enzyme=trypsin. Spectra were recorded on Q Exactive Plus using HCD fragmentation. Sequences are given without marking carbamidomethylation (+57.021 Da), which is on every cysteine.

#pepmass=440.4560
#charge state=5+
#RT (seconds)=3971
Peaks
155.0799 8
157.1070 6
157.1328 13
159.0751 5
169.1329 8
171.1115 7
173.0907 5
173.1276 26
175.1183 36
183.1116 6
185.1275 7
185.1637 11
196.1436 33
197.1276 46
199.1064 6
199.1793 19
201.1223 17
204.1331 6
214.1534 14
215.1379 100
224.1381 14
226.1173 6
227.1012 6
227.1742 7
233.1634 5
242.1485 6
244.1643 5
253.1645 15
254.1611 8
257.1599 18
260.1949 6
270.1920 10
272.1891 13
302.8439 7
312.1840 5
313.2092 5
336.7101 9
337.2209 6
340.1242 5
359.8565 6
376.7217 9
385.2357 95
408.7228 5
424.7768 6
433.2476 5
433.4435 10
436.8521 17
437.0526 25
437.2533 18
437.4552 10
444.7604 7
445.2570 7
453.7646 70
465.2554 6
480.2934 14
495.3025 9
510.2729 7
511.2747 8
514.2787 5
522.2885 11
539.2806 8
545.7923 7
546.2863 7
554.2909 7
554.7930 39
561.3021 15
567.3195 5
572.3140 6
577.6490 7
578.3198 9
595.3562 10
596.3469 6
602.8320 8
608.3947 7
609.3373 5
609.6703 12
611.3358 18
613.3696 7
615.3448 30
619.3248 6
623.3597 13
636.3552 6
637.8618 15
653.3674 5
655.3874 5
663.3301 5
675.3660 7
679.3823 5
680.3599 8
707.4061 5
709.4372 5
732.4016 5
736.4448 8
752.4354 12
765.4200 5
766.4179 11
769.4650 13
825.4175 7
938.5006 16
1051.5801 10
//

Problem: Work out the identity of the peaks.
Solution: 175.1183 y1 +R, 272.1891 y4++ +VIR, 336.7101 y5++ +E, 769.4650 y6 +P, 385.2357 y6++, 257.1599 y6+++, 453.7646 y7++ +H, 302.8439 y7+++, 511.2747 y8++ +N(deam), 554.7930 y9++ +S, 611.3358 y10++ +I, 675.3660 y11++ +Q, 577.6490 y14+++ +RPQ, 615.3448 y15+++ +L, 242.1485 b2 +QI, 157.1070 y1-H2O, 313.2092 y2-H2O, 655.3874 y5-NH3, 752.4354 y6-NH3, 376.7217 y6-NH3++, 444.7604 y7-H2O++, 545.7923 y9-H2O++, 546.2863 y9-NH3++, 224.1381 b2-H2O, 337.2209 b3-H2O, 480.2934 b8-H2O++, 637.8618 b11-H2O++, 214.1534 a2, 436.8521 parent-H2O^5, 437.0526 parent-NH3^5, 173.1276 int IS-CO, 183.1116 int IS-H2O, 199.1064 int PE-CO, 199.1793 int II-CO, 201.1223 int IS, 226.1173 int PQ, 227.1012 int PE, 227.1742 int II, 254.1611 int RP, 270.1920 int LR, 340.1242 int SN(deam)H, 495.3025 int LRPQ, 510.2729 int RPQQ, 554.2909 int PQQIS, 595.3562 int PEVIR, 437.2533 parent-NH3^5 iso1, 437.4552 parent-NH3^5 iso2

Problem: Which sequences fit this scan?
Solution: QIILRPQQISN(deam)HPEVIRR
Reliability: 0.98

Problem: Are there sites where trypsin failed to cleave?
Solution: Cleavage did not occur after R17; the total is 1.

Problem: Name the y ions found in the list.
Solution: y1, y4, y5, y6, y7, y8, y9, y10, y11, y14 and y15.

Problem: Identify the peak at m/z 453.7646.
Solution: Ion y7++ is the peak at m/z 453.7646: the last 7 residues (HPEVIRR), charge 2+.